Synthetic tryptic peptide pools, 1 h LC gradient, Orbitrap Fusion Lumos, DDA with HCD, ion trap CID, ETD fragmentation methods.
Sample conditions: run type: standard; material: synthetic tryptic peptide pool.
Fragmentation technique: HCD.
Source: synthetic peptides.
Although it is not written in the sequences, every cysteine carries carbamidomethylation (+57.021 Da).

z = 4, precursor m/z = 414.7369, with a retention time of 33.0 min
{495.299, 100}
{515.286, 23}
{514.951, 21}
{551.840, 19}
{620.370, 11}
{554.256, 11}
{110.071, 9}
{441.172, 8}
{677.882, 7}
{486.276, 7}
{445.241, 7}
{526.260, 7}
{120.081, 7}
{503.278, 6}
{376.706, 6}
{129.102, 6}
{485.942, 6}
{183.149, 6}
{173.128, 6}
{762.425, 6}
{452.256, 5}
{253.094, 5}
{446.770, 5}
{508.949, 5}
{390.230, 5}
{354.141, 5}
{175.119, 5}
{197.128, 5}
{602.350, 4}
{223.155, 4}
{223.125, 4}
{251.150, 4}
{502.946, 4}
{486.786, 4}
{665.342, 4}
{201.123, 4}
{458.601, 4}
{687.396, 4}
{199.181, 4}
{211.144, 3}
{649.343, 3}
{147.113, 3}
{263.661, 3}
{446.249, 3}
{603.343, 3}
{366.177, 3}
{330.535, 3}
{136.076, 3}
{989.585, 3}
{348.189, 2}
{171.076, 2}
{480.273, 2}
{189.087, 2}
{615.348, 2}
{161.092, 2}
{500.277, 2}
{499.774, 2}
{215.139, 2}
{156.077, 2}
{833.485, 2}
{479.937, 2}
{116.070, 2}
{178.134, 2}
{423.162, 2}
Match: LSTDHIPILYRTAR
Confidence in the match: very strong
Mods: none
Calculated monoisotopic mass: 1654.9155 Da
Precursor mass error: +1.8 ppm
Explained intensity: 73%
Cleavages seen: 9 of 13
Residues whose order the peaks leave open: L9-A13
Annotated peaks: 175.12 y1 | 390.23 y6²⁺ | 446.77 y7²⁺ | 989.59 y8 | 495.30 y8²⁺ | 330.54 y8³⁺ | 551.84 y9²⁺ | 620.37 y10²⁺ | 677.88 y11²⁺ | 452.26 y11³⁺ | 485.94 y12³⁺ | 514.95 y13³⁺ | 201.12 b2 | 554.26 b5 | 486.28 y4-NH3 | 762.43 y6-NH3 | 173.13 a2 | 526.26 a5 | 161.09 internal ST-CO | 171.08 internal ST-H2O | 183.15 internal IP-CO | 189.09 internal ST | 211.14 internal IP | 223.16 internal HI-CO | 251.15 internal HI | 253.09 internal DH | 354.14 internal TDH | 366.18 internal DHI | 441.17 internal STDH | 110.07 immonium H | 136.08 immonium Y | 515.29 y13³⁺ iso1